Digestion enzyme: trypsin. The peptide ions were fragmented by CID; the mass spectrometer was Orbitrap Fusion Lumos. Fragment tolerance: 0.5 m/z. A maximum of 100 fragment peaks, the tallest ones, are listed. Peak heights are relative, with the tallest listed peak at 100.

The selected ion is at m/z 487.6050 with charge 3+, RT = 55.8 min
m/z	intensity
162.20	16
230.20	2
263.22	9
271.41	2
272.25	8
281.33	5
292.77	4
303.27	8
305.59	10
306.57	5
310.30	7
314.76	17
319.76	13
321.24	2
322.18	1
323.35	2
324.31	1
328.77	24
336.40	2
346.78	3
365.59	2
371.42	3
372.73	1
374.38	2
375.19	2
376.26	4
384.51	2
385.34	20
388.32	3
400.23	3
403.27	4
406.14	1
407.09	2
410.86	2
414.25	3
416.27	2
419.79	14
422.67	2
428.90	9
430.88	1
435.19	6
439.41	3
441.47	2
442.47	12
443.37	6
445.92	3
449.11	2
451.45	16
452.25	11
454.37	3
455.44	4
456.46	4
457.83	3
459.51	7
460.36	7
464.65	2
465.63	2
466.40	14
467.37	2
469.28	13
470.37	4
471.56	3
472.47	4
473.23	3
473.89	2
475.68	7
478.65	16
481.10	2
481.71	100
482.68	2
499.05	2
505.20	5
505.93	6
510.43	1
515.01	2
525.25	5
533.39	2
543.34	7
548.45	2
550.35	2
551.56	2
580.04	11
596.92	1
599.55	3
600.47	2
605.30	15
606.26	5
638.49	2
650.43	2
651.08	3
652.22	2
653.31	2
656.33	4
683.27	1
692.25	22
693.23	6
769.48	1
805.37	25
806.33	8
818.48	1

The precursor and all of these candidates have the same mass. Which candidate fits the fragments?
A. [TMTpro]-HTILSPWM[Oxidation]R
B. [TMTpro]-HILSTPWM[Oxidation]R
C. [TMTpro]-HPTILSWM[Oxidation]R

A, which is [TMTpro]-HTILSPWM[Oxidation]R. How many b and y ions match? 17 for A, 6 for B and 4 for C.

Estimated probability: 95%
Fragment annotation:
mz,ion
272.25,b2 2+
303.27,y4 2+
328.77,b3 2+
346.78,y5 2+
385.34,b4 2+
403.27,y6 2+
414.25,a1
419.79,b5-H2O 2+
428.90,b5 2+
442.47,b1
481.71,precursor-H2O 3+
543.34,b2
605.30,y4
606.26,y4 13C
656.33,b3
692.25,y5
693.23,y5 13C
805.37,y6
806.33,y6 13C